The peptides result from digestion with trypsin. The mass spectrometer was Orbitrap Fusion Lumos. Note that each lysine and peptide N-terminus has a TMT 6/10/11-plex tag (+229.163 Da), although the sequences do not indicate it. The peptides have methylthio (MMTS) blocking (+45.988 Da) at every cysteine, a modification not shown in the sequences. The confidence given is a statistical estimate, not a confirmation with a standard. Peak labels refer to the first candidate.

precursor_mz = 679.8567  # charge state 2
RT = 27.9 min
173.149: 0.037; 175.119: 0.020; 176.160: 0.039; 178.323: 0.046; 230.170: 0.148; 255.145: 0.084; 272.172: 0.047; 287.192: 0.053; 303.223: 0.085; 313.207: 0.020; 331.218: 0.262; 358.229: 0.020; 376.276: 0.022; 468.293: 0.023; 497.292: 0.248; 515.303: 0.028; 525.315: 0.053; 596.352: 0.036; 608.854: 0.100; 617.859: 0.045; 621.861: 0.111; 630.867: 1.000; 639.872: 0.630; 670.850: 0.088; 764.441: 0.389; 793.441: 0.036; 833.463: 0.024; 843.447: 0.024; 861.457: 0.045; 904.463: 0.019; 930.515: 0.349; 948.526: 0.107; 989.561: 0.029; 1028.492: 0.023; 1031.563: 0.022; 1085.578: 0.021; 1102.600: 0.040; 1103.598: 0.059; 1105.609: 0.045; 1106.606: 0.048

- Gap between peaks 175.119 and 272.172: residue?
  For a gap of 97.053, the match is proline (P), with residue mass 97.053.

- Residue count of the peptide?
  Length: 11 residues.

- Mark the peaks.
  175.119,y1
272.172,y2
468.293,y4
525.315,y5
596.352,y6
764.441,y8
1028.492,y10
331.218,b1
255.145,y2-NH3
833.463,y9-H3PO4
930.515,y10-H3PO4
497.292,b3-H3PO4
793.441,b7-H3PO4
989.561,b9-H3PO4
303.223,a1
630.867,precursor-H3PO4++
670.850,precursor-H2O++
230.170,whole tag

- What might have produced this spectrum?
  - TPS(ph)PAAGPVPR | near certain, 99%

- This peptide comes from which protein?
  Inactive phospholipase C-like protein 2 (Plcl2, Q8K394), residues 85 to 95.

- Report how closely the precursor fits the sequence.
  The error is +2.2 ppm relative to the theoretical m/z of 679.8552.

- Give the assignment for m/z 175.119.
  The signal at m/z 175.119 is annotated y1: the last residue (R), charge 1+.